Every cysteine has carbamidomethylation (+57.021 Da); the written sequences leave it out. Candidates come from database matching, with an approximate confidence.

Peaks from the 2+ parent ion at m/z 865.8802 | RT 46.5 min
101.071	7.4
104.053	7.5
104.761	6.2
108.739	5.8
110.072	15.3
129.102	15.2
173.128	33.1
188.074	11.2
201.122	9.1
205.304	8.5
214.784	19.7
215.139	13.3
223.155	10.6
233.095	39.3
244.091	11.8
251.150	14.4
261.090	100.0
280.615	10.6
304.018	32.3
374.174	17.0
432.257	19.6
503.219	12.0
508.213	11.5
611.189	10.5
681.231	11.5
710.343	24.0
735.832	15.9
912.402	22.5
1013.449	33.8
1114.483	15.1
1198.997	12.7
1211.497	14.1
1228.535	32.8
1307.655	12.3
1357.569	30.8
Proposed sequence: MEIENTTSDYDREK
Confidence: 99%
Mods: none
Calculated monoisotopic mass: 1729.7465 Da
Backbone bonds with an ion: 8 of 13
Protein match: Chaperonin GroEL (groEL, A0AAI8QI73)
Order not shown by the fragments: M1-E2, S8-D9, Y10-D11, R12-K14
Fragment annotation:
101.071	7.4 [n/a]
104.053	7.5 [Imm-M]
104.761	6.2 [n/a]
108.739	5.8 [n/a]
110.072	15.3 [n/a]
129.102	15.2 [y1-H2O]
173.128	33.1 [n/a]
188.074	11.2 [n/a]
201.122	9.1 [n/a]
205.304	8.5 [n/a]
214.784	19.7 [n/a]
215.139	13.3 [n/a]
223.155	10.6 [n/a]
233.095	39.3 [a2]
244.091	11.8 [internal EN]
251.150	14.4 [n/a]
261.090	100.0 [b2]
280.615	10.6 [n/a]
304.018	32.3 [n/a]
374.174	17.0 [b3]
432.257	19.6 [y3]
503.219	12.0 [b4]
508.213	11.5 [n/a]
611.189	10.5 [n/a]
681.231	11.5 [n/a]
710.343	24.0 [y5]
735.832	15.9 [y12^2]
912.402	22.5 [y7]
1013.449	33.8 [y8]
1114.483	15.1 [y9]
1198.997	12.7 [n/a]
1211.497	14.1 [y10-NH3]
1228.535	32.8 [y10]
1307.655	12.3 [n/a]
1357.569	30.8 [y11]

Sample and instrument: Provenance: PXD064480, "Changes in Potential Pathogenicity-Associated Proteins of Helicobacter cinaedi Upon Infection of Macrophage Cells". This one is from Helicobacter cinaedi CCUG 18818 = ATCC BAA-847. Sample details: strain: ATCC BAA-847. Digestion protease: trypsin. These spectra were measured on Q Exactive HF.